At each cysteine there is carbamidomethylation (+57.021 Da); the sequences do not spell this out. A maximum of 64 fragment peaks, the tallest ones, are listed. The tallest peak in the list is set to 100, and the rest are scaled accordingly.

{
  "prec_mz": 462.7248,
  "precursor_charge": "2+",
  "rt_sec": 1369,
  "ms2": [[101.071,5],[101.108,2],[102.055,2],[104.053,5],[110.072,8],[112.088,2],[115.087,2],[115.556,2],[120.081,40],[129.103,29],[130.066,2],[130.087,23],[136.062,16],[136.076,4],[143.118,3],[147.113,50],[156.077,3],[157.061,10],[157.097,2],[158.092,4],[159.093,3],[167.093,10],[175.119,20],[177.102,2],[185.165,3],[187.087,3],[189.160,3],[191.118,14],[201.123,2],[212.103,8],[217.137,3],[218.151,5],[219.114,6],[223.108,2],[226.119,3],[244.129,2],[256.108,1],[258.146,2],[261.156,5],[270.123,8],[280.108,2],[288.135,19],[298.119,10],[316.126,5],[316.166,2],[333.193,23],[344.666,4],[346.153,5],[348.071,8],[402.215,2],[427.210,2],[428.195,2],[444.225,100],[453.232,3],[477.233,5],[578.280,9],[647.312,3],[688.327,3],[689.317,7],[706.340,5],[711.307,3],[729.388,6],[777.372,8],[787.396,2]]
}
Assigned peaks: 147.113 is y(1) +K, 261.156 is y(2) +N, 477.233 is y(4) +SE, 578.280 is y(5) +T, 706.340 is y(6) +Q, 777.372 is y(7) +A, 219.114 is b(2) +FA, 129.103 is y(1)-H2O, 130.087 is y(1)-NH3, 244.129 is y(2)-NH3, 688.327 is y(6)-H2O, 689.317 is y(6)-NH3, 344.666 is y(6)-H2O 2+, 191.118 is a(2), 101.071 is Imm-Q, 101.108 is Imm-K, 102.055 is Imm-E, 120.081 is Imm-F
First choice: FAQTSENK
Certainty: high
Modified residues: none
Monoisotopic mass: 923.4349 Da
Matched intensity: 39%
Cleavages seen: 6 of 7
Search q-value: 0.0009
Observed mass: 923.435 Da
Stretches of unproven order: S5-E6

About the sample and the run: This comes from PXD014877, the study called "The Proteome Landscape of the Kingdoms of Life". The sample: organism: Gallus gallus; fraction: high-pH fraction 7. Proteolytic enzyme: trypsin. For these measurements the instrument was Q Exactive and fragmentation was done by HCD.